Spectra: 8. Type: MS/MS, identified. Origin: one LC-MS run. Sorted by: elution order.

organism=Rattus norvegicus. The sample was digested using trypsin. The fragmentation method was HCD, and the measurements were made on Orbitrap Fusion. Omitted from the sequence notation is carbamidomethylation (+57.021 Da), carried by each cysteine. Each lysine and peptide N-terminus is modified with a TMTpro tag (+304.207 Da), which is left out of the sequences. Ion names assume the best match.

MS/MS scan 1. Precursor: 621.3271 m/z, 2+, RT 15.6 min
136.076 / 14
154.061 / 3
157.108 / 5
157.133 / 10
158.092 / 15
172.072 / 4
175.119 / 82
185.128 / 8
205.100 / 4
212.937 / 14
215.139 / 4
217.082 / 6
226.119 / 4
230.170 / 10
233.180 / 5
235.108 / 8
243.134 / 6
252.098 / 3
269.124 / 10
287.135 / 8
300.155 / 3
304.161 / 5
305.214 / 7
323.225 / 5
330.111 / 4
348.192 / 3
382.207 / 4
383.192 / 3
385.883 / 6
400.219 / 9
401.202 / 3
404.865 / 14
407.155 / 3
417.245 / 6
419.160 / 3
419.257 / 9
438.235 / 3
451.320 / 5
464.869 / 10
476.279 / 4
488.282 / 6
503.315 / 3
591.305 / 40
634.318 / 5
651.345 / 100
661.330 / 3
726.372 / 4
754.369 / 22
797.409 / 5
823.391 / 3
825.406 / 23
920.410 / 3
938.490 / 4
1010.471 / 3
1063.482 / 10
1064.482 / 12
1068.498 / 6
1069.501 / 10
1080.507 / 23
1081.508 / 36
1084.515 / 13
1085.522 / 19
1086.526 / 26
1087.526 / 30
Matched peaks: 175.12 [y1 +R] | 304.16 [y2 +E] | 417.25 [y3 +L] | 488.28 [y4 +A] | 651.35 [y5 +Y] | 823.39 [y7 +GD] | 419.26 [b1 +N] | 476.28 [b2 +G] | 591.31 [b3 +D] | 754.37 [b4 +Y] | 825.41 [b5 +A] | 938.49 [b6 +L] | 157.11 [y1-18] | 158.09 [y1-17] | 287.14 [y2-17] | 400.22 [y3-17] | 634.32 [y5-17] | 726.37 [a4] | 797.41 [a5] | 157.13 [int(AL-28)] | 185.13 [int(AL)] | 215.14 [int(LE-28)] | 235.11 [int(YA)] | 243.13 [int(LE)] | 348.19 [int(YAL)] | 407.16 [int(GDYA)] | 136.08 [imm Y] | 305.21 [intact tag]
Peptide candidates:
  NGDYALER - confident
Molecular formula: C47[13C]7H85N13[15N]2O18
Matched intensity: 56%
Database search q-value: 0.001
Protein: Sarcosine dehydrogenase, mitochondrial (Sardh, Q64380)
Residues: 886-893
Precursor neutral mass: 1240.640 Da

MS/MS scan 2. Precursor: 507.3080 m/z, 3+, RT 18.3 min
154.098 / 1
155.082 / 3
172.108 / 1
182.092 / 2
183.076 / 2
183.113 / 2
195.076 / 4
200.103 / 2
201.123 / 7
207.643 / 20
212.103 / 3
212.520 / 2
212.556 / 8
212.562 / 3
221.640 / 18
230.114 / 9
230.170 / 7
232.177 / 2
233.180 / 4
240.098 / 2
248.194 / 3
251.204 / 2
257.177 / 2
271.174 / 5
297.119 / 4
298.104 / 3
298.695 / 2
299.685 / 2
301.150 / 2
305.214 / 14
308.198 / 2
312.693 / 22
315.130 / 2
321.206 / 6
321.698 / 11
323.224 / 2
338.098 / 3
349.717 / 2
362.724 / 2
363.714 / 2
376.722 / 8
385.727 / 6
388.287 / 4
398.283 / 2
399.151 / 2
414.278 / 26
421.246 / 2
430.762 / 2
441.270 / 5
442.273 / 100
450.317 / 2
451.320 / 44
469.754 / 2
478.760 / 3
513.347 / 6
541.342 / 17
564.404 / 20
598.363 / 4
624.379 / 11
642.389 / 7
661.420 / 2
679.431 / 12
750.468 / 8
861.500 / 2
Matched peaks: 451.32 [y1 +K] | 564.40 [y2 +L] | 679.43 [y3 +D] | 750.47 [y4 +A] | 442.27 [b1 +H] | 221.64 [b1^2] | 541.34 [b2 +V] | 271.17 [b2^2] | 642.39 [b3 +T] | 321.70 [b3^2] | 385.73 [b4^2 +Q] | 421.25 [b5^2 +A] | 478.76 [b6^2 +D] | 661.42 [y3-18] | 861.50 [y5-17] | 430.76 [y5-18^2] | 624.38 [b3-18] | 312.69 [b3-18^2] | 376.72 [b4-18^2] | 469.75 [b6-18^2] | 414.28 [a1] | 513.35 [a2] | 172.11 [int(QA-28)] | 183.11 [int(VT-18)] | 200.10 [int(QA)] | 201.12 [int(VT)] | 212.10 [int(TQ-18)] | 230.11 [int(TQ)] | 301.15 [int(TQA)] | 315.13 [int(QAD)] | 305.21 [intact tag]
Peptide candidates:
  HVTQADLK - confident
Molecular formula: C55[13C]14H116N14[15N]4O19
Matched intensity: 77%
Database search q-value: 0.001
Protein: Mitochondrial Rho GTPase (Rhot1, A1L1L6)
Residues: 594-601
Precursor neutral mass: 1518.902 Da

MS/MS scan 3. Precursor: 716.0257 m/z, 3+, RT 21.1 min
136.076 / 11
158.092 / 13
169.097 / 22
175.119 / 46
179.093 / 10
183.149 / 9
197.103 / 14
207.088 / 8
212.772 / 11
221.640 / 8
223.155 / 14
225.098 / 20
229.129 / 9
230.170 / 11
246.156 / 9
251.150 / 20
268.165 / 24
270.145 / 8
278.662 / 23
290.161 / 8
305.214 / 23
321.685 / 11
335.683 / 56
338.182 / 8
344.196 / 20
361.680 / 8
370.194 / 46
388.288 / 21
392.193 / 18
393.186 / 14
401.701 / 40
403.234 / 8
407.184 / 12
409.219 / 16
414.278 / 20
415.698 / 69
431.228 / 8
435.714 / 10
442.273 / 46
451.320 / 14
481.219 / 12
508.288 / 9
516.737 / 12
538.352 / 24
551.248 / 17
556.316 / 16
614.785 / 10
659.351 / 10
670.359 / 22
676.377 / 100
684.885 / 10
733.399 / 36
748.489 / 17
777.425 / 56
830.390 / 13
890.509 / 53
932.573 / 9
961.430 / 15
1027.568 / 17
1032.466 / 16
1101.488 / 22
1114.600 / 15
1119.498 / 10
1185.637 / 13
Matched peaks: 175.12 [y1 +R] | 246.16 [y2 +A] | 409.22 [y3 +Y] | 508.29 [y4 +V] | 676.38 [y6 +PA] | 777.43 [y7 +T] | 890.51 [y8 +L] | 1027.57 [y9 +H] | 1114.60 [y10 +S] | 1185.64 [y11 +A] | 442.27 [b1 +H] | 221.64 [b1^2] | 556.32 [b2 +N] | 278.66 [b2^2] | 670.36 [b3 +N] | 335.68 [b3^2] | 830.39 [b4 +C] | 415.70 [b4^2] | 961.43 [b5 +M] | 481.22 [b5^2] | 1032.47 [b6 +A] | 516.74 [b6^2] | 1119.50 [b7 +S] | 158.09 [y1-17] | 229.13 [y2-17] | 392.19 [y3-17] | 659.35 [y6-17] | 407.18 [b4-17^2] | 1101.49 [b7-18] | 551.25 [b7-18^2] | 414.28 [a1] | 169.10 [int(PA)] | 197.10 [int(SH-28)] | 207.09 [int(SH-18)] | 223.16 [int(HL-28)] | 225.10 [int(SH)] | 251.15 [int(HL)] | 268.17 [int(PAV)] | 270.15 [int(TPA)] | 338.18 [int(SHL)] | 431.23 [int(PAVY)] | 136.08 [imm Y] | 305.21 [intact tag]
Peptide candidates:
  HNNCMASHLTPAVYAR - confident
Molecular formula: C85[13C]7H145N27[15N]2O26S2
Matched intensity: 73%
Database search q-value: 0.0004
Protein: Creatine kinase U-type, mitochondrial (Ckmt1, P25809)
Residues: 60-75
Precursor neutral mass: 2145.055 Da

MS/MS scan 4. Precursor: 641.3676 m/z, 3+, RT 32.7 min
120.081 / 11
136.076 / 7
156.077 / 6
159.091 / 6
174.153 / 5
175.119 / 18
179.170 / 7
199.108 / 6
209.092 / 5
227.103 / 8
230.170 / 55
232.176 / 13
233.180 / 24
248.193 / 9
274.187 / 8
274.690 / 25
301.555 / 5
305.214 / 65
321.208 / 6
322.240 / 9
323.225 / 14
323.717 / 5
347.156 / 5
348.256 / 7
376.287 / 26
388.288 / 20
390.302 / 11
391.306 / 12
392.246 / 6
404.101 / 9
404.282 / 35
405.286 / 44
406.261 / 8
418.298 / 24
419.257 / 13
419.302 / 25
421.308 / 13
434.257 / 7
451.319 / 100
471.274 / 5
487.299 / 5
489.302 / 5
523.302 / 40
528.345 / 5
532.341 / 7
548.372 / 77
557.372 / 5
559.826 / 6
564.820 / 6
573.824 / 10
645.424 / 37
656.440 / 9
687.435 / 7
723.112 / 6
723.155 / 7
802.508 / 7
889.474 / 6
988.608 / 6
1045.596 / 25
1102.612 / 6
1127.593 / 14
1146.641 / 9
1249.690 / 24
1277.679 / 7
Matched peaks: 451.32 [y1 +K] | 548.37 [y2 +P] | 274.69 [y2^2] | 645.42 [y3 +P] | 802.51 [b4] | 1045.60 [b6 +QD] | 523.30 [b6^2] | 1146.64 [b7 +T] | 573.82 [b7^2] | 1277.68 [b8 +M] | 557.37 [b2-17] | 656.44 [b3-17] | 564.82 [b7-18^2] | 1249.69 [a8] | 305.21 [intact tag]
Peptide candidates:
  RIVEQDTMPPK - fairly confident
Molecular formula: C72[13C]14H146N18[15N]4O24S
Matched intensity: 43%
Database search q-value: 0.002
Precursor neutral mass: 1921.081 Da

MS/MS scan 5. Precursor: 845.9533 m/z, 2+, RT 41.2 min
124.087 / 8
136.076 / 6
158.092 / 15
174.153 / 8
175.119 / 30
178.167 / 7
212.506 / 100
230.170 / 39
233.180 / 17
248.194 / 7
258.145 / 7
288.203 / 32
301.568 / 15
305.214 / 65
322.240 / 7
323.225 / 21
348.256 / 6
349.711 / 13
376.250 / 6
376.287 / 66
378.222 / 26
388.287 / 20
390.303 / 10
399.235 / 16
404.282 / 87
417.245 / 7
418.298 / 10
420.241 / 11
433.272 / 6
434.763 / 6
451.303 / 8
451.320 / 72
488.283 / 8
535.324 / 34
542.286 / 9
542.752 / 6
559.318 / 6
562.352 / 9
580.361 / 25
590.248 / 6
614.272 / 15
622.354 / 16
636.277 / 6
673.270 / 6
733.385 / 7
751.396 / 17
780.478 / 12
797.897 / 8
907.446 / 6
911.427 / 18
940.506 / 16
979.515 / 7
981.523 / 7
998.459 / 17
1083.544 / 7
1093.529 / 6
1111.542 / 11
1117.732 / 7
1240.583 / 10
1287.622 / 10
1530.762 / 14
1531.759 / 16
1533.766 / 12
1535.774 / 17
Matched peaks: 451.32 [y1 +K] | 580.36 [y2 +E] | 780.48 [y4 +SL] | 940.51 [y5 +C] | 1287.62 [y8 +MSE] | 404.28 [b1 +V] | 535.32 [b2 +M] | 622.35 [b3 +S] | 751.40 [b4 +E] | 911.43 [b5 +C] | 998.46 [b6 +S] | 1111.54 [b7 +L] | 1240.58 [b8 +E] | 562.35 [y2-18] | 733.39 [b4-18] | 1093.53 [b7-18] | 376.29 [a1] | 1083.54 [a7] | 305.21 [intact tag]
Peptide candidates:
  VMSECSLEK - confident
Molecular formula: C59[13C]14H125N13[15N]4O23S2
Matched intensity: 45%
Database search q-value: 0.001
Precursor neutral mass: 1689.892 Da

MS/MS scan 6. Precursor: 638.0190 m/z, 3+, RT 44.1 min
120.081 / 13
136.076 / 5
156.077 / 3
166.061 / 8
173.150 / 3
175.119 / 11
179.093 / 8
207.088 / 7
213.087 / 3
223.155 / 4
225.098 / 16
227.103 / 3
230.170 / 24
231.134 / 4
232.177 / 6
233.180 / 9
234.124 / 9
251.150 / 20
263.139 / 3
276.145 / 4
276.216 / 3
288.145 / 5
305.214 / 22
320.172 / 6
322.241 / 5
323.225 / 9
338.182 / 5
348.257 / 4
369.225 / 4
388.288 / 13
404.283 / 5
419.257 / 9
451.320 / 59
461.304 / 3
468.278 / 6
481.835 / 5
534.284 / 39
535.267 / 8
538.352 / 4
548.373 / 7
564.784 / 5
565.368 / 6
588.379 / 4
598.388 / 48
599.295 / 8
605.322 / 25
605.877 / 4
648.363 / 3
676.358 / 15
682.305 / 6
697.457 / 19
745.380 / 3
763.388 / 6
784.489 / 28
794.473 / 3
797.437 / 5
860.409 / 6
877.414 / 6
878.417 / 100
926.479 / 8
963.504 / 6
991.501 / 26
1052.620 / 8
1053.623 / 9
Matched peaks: 451.32 [y1 +K] | 598.39 [y2 +F] | 697.46 [y3 +V] | 784.49 [y4 +S] | 419.26 [b1 +N] | 534.28 [b2 +D] | 605.32 [b3 +A] | 676.36 [b4 +A] | 763.39 [b5 +S] | 878.42 [b6 +D] | 991.50 [b7 +I] | 564.78 [b8^2 +H] | 745.38 [b5-18] | 860.41 [b6-18] | 599.30 [b9-18^2] | 648.36 [a4] | 963.50 [a7] | 207.09 [int(HS-18)] | 223.16 [int(IH-28)] | 225.10 [int(HS)] | 251.15 [int(IH)] | 320.17 [int(IHS-18)] | 338.18 [int(IHS)] | 120.08 [imm F] | 305.21 [intact tag]
Peptide candidates:
  NDAASDIHSVFK - confident
Molecular formula: C72[13C]14H136N18[15N]4O26
Matched intensity: 67%
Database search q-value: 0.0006
Protein: CST complex subunit STN1 (Stn1, Q6AYD2)
Residues: 266-277
Precursor neutral mass: 1911.035 Da

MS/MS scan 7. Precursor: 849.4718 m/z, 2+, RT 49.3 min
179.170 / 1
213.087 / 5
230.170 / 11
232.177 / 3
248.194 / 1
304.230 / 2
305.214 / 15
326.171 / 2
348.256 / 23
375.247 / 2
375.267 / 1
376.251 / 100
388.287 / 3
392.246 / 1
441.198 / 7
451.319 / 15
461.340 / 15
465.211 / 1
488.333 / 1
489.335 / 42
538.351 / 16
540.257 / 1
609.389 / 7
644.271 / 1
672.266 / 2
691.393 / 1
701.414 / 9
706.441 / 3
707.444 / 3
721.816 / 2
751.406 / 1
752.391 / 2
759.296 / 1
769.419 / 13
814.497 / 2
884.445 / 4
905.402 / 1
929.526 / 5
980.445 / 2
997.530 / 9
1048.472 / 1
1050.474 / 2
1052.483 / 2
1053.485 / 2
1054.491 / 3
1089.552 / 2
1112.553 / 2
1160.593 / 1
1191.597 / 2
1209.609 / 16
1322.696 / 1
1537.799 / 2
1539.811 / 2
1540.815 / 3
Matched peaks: 451.32 [y1 +K] | 538.35 [y2 +S] | 609.39 [y3 +A] | 769.42 [y4 +C] | 884.45 [y5 +D] | 997.53 [y6 +L] | 1112.55 [y7 +D] | 1209.61 [y8 +P] | 1322.70 [y9 +I] | 376.25 [b1 +A] | 489.34 [b2 +I] | 701.41 [b4 +PD] | 814.50 [b5 +L] | 929.53 [b6 +D] | 1089.55 [b7 +C] | 1160.59 [b8 +A] | 751.41 [y4-18] | 752.39 [y4-17] | 1191.60 [y8-18] | 348.26 [a1] | 461.34 [a2] | 213.09 [int(PD)] | 326.17 [int(IPD)] | 441.20 [int(PDLD)] | 672.27 [int(PDLDCA)] | 305.21 [intact tag]
Peptide candidates:
  AIPDLDCASK - confident
Molecular formula: C61[13C]14H126N14[15N]4O23S
Matched intensity: 84%
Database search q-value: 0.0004
Protein: SRC kinase signaling inhibitor 1 (Srcin1, Q9QXY2)
Residues: 978-987
Precursor neutral mass: 1696.929 Da

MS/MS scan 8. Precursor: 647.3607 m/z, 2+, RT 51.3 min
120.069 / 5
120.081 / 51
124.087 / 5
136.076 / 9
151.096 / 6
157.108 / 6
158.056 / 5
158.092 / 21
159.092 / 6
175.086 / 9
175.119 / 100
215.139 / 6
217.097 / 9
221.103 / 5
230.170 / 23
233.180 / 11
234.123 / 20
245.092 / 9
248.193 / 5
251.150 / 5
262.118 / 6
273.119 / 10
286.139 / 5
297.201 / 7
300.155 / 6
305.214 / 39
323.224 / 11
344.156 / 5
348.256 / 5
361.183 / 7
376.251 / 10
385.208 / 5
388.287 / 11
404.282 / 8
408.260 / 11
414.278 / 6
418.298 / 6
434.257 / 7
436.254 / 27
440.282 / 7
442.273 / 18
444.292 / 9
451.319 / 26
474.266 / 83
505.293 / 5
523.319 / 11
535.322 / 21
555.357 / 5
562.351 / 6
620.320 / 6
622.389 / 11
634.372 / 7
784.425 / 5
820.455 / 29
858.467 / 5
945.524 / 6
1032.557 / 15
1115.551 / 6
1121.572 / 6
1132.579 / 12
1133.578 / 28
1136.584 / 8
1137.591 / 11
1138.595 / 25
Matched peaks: 175.12 [y1 +R] | 361.18 [y3 +AD] | 474.27 [y4 +I] | 858.47 [y8] | 436.25 [b1 +M] | 535.32 [b2 +V] | 820.46 [b5 +LGD] | 157.11 [y1-18] | 158.09 [y1-17] | 273.12 [y2-17] | 344.16 [y3-17] | 408.26 [a1] | 286.14 [int(LGD)] | 300.16 [int(DIA)] | 385.21 [int(VLGD)] | 305.21 [intact tag]
Peptide candidates:
  MVLGDIADR - confident
Molecular formula: C49[13C]7H97N13[15N]2O17S
Matched intensity: 43%
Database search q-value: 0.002
Protein: SNF-related serine/threonine-protein kinase (Snrk, Q63553)
Residues: 302-310
Precursor neutral mass: 1292.707 Da